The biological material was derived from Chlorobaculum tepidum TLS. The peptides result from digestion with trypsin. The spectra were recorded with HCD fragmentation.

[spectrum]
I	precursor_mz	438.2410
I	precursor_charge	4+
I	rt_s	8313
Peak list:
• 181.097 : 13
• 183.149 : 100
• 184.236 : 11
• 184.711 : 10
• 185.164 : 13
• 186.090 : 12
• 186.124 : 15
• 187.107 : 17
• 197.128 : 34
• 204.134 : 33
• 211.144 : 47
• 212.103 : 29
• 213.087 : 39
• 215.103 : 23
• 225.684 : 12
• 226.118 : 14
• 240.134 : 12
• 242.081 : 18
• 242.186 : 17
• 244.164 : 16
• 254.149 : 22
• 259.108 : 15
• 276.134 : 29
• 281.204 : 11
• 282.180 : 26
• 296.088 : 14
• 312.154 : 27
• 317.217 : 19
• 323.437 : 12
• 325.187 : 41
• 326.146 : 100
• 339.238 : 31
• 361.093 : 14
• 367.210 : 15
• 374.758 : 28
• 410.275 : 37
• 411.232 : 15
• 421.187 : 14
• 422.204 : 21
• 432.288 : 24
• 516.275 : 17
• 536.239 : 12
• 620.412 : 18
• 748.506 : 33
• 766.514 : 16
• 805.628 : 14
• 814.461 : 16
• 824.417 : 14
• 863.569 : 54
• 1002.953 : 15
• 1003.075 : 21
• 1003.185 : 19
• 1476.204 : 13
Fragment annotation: 186.124 y2-H2O, 187.107 y2-NH3, 204.134 y2, 259.108 b2-NH3, 276.134 b2, 317.217 y3, 516.275 b14^3+, 814.461 y8
Peptide: FQPDVVIHFGGHVIGK
Posterior probability: 90%
Could also be: none
Elemental formula: C83H124N22O20; Precursor error: -0.8 ppm; Backbone bonds with an ion: 4 of 15; Protein: 2-succinyl-5-enolpyruvyl-6-hydroxy-3-cyclohexene-1-carboxylate synthase (menD, Q8KBE8); Species: Chlorobaculum tepidum; Precursor neutral mass: 1748.935 Da; Order not shown by the fragments: F1-Q2, P3-H8, F9-V13, G15-K16